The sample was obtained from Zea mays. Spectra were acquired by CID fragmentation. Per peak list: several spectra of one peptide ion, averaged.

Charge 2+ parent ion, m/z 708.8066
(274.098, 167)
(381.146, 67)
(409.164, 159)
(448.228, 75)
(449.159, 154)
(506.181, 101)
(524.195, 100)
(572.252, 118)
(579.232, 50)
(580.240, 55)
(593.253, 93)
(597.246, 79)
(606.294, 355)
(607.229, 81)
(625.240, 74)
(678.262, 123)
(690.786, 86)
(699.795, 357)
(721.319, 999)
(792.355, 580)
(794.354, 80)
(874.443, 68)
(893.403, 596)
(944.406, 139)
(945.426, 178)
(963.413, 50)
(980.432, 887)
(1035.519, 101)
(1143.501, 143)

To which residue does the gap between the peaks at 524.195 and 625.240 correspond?
Gap: 101.045 | Match: threonine (T) | Residue mass: 101.048

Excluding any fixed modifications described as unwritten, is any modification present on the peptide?
Yes, list carbamidomethylation on C11.

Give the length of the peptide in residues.
Length: 13 residues.

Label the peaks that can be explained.
mz,ion
448.23,y3
606.29,y5
721.32,y6
792.36,y7
893.40,y8
980.43,y9
1143.50,y10
572.25,y10++
274.10,b3
524.20,b5
625.24,b6
963.41,y9-NH3
506.18,b5-H2O
607.23,b6-H2O
678.26,b7-H2O
597.25,a6
699.80,parent-H2O++

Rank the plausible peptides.
GTDYSTADGTC(cam)IR [0.99]

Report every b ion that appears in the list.
b3, b5 and b6.

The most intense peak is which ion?
mz=721.319; ion=y6; description=the last 6 residues (DGTCIR), charge 1+

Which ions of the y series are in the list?
y3, y5, y6, y7, y8, y9 and y10.

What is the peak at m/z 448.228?
m/z 448.228 corresponds to y3, i.e. the last 3 residues (CIR), charge 1+.